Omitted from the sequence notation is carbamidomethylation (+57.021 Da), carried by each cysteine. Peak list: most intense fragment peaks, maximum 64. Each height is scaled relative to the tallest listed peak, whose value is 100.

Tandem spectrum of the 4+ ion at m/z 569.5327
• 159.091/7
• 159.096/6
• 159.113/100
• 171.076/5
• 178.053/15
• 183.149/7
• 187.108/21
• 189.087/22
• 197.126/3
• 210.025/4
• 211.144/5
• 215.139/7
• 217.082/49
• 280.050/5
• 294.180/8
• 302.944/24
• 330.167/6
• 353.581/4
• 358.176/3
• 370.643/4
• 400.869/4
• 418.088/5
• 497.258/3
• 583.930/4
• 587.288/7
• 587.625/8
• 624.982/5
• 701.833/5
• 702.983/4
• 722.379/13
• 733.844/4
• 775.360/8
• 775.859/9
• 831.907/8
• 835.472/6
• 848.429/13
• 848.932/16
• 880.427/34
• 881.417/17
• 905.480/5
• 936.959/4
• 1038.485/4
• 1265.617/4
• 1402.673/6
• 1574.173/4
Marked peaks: 294.180 = y2, 722.379 = y6, 835.472 = y7, 1265.617 = y10, 1402.673 = y11, 701.833 = y11++, 775.360 = y12++, 831.907 = y13++, 880.427 = y14++, 587.288 = y14+++, 936.959 = y15++, 624.982 = y15+++, 187.108 = b2, 848.429 = y14-CH4SO++, 159.113 = a2, 183.149 = internal-LP-CO, 189.087 = internal-SE-CO, 211.144 = internal-LP, 217.082 = internal-SE, 330.167 = internal-SEL, 358.176 = internal-PIM[+15.9949], 159.091 = imm. W, 587.625 = y14+++ iso1, 775.859 = y12++ iso1, 848.932 = y14-CH4SO++ iso1
Peptide: SVSELPIM[+15.9949]HQ[+0.9840]DWLNGKEFK [highly likely]
Molecular formula: C102H155N25O32S; Share of listed intensity explained: 74%; Observed mass: 2274.102 Da; Stretches of unproven order: S1-V2, S3-E4, Q10-W12, N14-E17, F18-K19

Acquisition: Organism of origin: Homo sapiens. Conditions of this sample: strain: HEK293; material: cells; extract: FLAG immunoprecipitation. The peptides come from proteins digested with trypsin. For these measurements the instrument was Q Exactive HF and fragmentation was done by HCD.